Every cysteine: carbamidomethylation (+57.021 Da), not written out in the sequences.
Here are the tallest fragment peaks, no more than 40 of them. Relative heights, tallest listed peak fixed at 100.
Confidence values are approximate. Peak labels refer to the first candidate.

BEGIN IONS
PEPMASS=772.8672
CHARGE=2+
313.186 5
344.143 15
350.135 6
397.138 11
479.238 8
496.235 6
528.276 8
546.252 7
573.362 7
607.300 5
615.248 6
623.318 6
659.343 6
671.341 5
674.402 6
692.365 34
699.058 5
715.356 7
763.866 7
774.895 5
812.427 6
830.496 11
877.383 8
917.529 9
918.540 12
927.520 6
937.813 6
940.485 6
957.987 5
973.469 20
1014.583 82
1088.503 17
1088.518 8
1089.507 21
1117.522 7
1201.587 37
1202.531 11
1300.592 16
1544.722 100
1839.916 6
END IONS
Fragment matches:
  496.235 y4
  692.365 y6 +PV
  973.469 y9 +GSH
  1088.503 y10 +N(deam)
  1201.587 y11 +L
  715.356 y13^2+ +DI
  344.143 b3 +DDI
  763.866 precursor-H2O^2+
  1544.722 precursor
  350.135 internal-SFD
  1089.507 y10 13C
Best candidate: DDILN(deam)GSHPVSFDK
Certainty: 90%
Close rivals: n/a
Elemental formula: C67H101N17O25 | Calculated mass: 1543.7155 Da | Matched intensity: 48% | Bond coverage: 6 of 13 | Organism: Homo sapiens | Order not shown by the fragments: D2-I3, G6-H8, P9-V10, S11-K14

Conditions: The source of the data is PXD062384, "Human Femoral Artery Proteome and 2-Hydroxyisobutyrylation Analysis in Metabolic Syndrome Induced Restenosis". Species of origin: Homo sapiens. The enzyme used for digestion was trypsin. The instrument was timsTOF Pro. Fragment m/z values are singly charged equivalents where a charge could be assigned, and as recorded otherwise.